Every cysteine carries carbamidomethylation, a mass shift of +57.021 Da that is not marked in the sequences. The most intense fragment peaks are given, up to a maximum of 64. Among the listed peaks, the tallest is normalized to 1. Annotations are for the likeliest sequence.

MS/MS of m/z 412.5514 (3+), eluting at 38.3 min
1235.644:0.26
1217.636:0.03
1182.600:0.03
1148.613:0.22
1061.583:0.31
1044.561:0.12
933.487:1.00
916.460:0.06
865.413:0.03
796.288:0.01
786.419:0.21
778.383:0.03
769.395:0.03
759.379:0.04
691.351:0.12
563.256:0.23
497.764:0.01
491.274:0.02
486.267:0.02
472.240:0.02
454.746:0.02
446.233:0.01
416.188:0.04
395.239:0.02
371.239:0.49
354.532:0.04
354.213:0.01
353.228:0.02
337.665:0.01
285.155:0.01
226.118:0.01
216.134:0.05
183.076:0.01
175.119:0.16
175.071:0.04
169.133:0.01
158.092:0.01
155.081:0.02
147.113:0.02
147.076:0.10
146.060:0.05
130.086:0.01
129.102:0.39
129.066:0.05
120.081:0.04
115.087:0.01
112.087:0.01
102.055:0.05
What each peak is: 112.09 [imm. R-NH3]; 120.08 [imm. F]; 147.08 [a2]; 158.09 [y1-NH3]; 175.07 [b2]; 175.12 [y1]; 216.13 [int SK]; 285.16 [b3-H2O]; 353.23 [y3-H2O]; 354.21 [y3-NH3]; 354.53 [y9 3+]; 371.24 [y3]; 416.19 [int GSRD]; 486.27 [y4]; 769.40 [y7-NH3]; 786.42 [y7]; 865.41 [b8]; 916.46 [y8-NH3]; 933.49 [y8]; 1044.56 [y9-NH3]; 1061.58 [y9]; 1148.61 [y10]; 1235.64 [precursor]
Likeliest peptide: SSKFGSRDPVR
Probability: 90%
Modifications: none
Formula: C52H86N18O17
Calculated monoisotopic mass: 1234.6418 Da
Matched intensity: 73%
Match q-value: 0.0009
Protein's organism: Mus musculus
Order not fixed by the main ion series: G5-R7, P9-V10

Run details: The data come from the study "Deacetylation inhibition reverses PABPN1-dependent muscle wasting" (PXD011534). The biological material was derived from Mus musculus. The proteins were cleaved with trypsin. Acquisition instrument: Q Exactive.